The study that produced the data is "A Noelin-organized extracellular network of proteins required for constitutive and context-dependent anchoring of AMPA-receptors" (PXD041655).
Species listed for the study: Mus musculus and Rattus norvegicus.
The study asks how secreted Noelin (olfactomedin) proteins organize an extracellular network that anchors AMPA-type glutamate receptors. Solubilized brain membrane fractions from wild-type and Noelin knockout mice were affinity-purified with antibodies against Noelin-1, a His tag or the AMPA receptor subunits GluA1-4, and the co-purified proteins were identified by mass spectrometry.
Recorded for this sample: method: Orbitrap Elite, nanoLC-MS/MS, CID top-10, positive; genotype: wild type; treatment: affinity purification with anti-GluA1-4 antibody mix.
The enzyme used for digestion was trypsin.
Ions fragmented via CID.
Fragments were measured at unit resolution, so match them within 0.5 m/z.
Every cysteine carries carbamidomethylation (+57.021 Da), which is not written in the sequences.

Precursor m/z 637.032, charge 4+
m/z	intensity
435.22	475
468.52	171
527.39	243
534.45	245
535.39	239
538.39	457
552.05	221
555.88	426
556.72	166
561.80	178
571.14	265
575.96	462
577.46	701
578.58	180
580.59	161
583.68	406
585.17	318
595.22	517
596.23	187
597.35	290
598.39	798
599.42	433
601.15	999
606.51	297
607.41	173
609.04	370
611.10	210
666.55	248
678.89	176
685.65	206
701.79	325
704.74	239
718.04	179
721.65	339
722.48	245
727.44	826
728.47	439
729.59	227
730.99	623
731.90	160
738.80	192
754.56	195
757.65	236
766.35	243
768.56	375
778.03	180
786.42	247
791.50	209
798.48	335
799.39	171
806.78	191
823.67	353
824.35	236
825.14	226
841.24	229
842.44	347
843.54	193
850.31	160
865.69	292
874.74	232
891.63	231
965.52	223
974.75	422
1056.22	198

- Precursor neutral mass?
  That works out to 2544.099 Da: (m/z − 1.00728) × 4.

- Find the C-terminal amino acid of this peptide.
  Arginine [R].

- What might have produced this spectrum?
  - QIDHFPEDADYEADTAEYFLR - confident

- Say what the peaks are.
  435.22 -> y3 +FLR, 598.39 -> y4 +Y, 727.44 -> y5 +E, 798.48 -> y6 +A, 527.39 -> b9^2, 585.17 -> b10^2 +D, 666.55 -> b11^2 +Y, 730.99 -> b12^2 +E, 766.35 -> b13^2 +A, 874.74 -> b15^2 +DT, 974.75 -> b17^2 +AE, 1056.22 -> b18^2 +Y, 965.52 -> b8-17 or b17-18^2, 728.47 -> y5+i, 799.39 -> y6+i